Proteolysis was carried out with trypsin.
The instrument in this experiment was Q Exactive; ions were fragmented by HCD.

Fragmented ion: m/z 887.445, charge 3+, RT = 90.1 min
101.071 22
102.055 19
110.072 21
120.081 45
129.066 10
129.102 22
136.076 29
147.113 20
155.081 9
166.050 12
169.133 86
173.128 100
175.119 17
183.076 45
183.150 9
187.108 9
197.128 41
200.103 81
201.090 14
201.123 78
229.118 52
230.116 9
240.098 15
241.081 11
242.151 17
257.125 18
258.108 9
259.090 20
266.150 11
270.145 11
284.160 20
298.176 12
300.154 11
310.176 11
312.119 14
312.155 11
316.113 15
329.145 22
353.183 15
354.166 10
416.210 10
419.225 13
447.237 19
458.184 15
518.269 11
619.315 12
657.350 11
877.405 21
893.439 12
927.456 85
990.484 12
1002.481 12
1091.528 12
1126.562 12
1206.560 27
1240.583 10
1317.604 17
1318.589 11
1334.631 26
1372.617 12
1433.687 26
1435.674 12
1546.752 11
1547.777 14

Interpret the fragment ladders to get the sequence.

The 3+ precursor ion, m/z 887.445, has neutral mass 2659.313 Da.

From the C-terminus, the y series, with water plus one proton (19.018) as its origin:
y1 147.113: +128.095 = K
y2 310.176: +163.063 = Y
y3 447.237: +137.061 = H
y4 518.269: +71.032 = A
y5 619.315: +101.046 = T
y7 877.405: +258.090 = a mass that would fit E + E
y8 990.484: +113.079 = L/I
y9 1091.528: +101.044 = T
y10 1206.560: +115.032 = D
y11 1334.631: +128.071 = Q
y12 1433.687: +99.056 = V
y13 1546.752: +113.065 = L/I
From the last y ion to the intact peptide (MH+): 1113.57 = a stretch of undetermined residues

b ladder as read from the N-terminus, with a proton (1.007) as the base:
b2 200.103: +199.096 = perhaps A + Q (order unknown)
b3 329.145: +129.042 = E
b4 458.184: +129.039 = E

From b 458.184, y 1546.752 and the neutral mass: 656.39 = a stretch of undetermined residues

Combined: [gap 199.096]EE[gap 656.39]LVQDTL[gap 258.090]TAHYK. These steps give only the mass of each gap. Each L may be isoleucine.

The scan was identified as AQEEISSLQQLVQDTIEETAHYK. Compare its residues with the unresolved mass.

199.096: AQ, 199.096 by calculation
656.39: ISSLQQ, 656.349 by calculation
258.090: EE, 258.085 by calculation
Total: 2659.298 Da calculated, 2659.313 Da from the precursor.

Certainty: good, 90%
Annotation:
m/z 147.113: y(1) +K
m/z 310.176: y(2) +Y
m/z 447.237: y(3) +H
m/z 518.269: y(4) +A
m/z 619.315: y(5) +T
m/z 877.405: y(7) +EE
m/z 990.484: y(8) +I
m/z 1091.528: y(9) +T
m/z 1206.560: y(10) +D
m/z 1334.631: y(11) +Q
m/z 1433.687: y(12) +V
m/z 1546.752: y(13) +L
m/z 200.103: b(2) +AQ
m/z 329.145: b(3) +E
m/z 458.184: b(4) +E
m/z 129.102: y(1)-H2O
m/z 1317.604: y(11)-NH3
m/z 893.439: y(15)-NH3^2
m/z 183.076: b(2)-NH3
m/z 312.119: b(3)-NH3
m/z 416.210: internal SSLQ
m/z 101.071: imm. Q
m/z 102.055: imm. E
m/z 110.072: imm. H
m/z 136.076: imm. Y